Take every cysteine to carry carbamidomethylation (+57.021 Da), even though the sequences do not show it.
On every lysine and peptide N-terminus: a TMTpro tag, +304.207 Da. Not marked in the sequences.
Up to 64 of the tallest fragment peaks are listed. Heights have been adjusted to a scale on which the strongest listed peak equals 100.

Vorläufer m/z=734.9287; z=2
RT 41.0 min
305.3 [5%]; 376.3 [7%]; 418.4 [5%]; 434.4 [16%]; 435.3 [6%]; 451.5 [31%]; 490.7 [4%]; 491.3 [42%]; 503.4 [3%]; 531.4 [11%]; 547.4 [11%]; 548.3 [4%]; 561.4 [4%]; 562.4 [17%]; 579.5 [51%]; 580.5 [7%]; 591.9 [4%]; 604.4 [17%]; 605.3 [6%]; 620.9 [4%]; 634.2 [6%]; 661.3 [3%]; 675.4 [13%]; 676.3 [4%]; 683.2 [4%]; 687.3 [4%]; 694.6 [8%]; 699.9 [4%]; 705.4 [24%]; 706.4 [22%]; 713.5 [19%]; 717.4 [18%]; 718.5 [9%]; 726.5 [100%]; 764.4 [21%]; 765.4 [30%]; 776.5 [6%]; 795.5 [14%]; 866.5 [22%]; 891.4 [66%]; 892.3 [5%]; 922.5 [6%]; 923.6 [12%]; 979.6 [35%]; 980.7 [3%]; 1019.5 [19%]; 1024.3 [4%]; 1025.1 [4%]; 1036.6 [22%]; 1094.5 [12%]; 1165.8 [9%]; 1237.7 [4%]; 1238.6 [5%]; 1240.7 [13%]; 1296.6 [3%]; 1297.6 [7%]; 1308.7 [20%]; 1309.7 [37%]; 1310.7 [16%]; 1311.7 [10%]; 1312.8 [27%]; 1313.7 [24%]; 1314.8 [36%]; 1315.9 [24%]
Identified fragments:
451.5 y1
764.4 y4
922.5 y6
434.4 b1
547.4 b2
604.4 b3
705.4 b4
562.4 y2-H2O
687.3 b4-H2O
435.3 b1 13C
548.3 b2 13C
605.3 b3 13C
Possible sequences: {"ELGTPSEK": "95%"}
Precursor error: -0.1 ppm
Backbone bonds with an ion: 5 of 7
Precursor neutral mass: 1467.843 Da

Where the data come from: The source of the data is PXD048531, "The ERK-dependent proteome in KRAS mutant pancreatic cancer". The sample was prepared from Homo sapiens. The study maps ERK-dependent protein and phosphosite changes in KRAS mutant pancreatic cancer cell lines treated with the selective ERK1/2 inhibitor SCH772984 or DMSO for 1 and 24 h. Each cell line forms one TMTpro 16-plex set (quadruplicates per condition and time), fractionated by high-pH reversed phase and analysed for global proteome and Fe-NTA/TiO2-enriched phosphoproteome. The sample: material: cultured cells; health: pancreatic ductal adenocarcinoma (KRAS mutant); extract: total peptides (global proteome); multiplexed conditions: SCH772984 1 uM vs vehicle (DMSO), 1 h and 24 h; fraction: 16. The enzyme used for digestion was trypsin. Spectra were recorded on Orbitrap Fusion Lumos using CID fragmentation. MS2 resolution: low (0.5 m/z tolerance).